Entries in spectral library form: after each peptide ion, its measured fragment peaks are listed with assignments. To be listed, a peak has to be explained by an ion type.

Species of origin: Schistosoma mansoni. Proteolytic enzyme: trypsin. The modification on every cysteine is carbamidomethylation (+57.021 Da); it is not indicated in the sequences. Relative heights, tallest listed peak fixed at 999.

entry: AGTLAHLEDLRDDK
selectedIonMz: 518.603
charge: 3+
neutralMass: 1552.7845
      Peak       Mass   Relative        ion
===========================================
         1     110.07        654      Imm-H
         2     129.07        132         b2
         3     129.10        437     y1-H2O
         4     130.09        235     y1-NH3
         5     147.11        262         y1
         6     212.10         91     b3-H2O
         7     230.11        166         b3
         8     262.14        313         y2
         9     322.19        207 internal LAH
        10     325.19         55     b4-H2O
        11     377.16         53         y3
        12     385.22        232 internal DLR
        13     423.23         51 internal TLAH
        14     451.23         77 internal AHLE
        15     495.22        149 internal HLED
        16     500.25        260 internal DLRD
        17     533.27         80         y4
        18     589.33        238      b11^2
        19     628.35         57     y5-H2O
        20     629.32         89     y5-NH3
        21     646.35        999         y5
        22     704.36        218      b13^2
        23     741.88         47      y13^2
        24     761.38        150         y6
        25     872.41        121     y7-H2O
        26     890.42        518         y7
        27    1003.50        663         y8
        28    1122.54        103     y9-H2O
        29    1140.56        810         y9
        30    1211.60        390        y10
        31    1324.69         98        y11
        32    1464.75         71    y13-H2O
ID confidence: high, 99%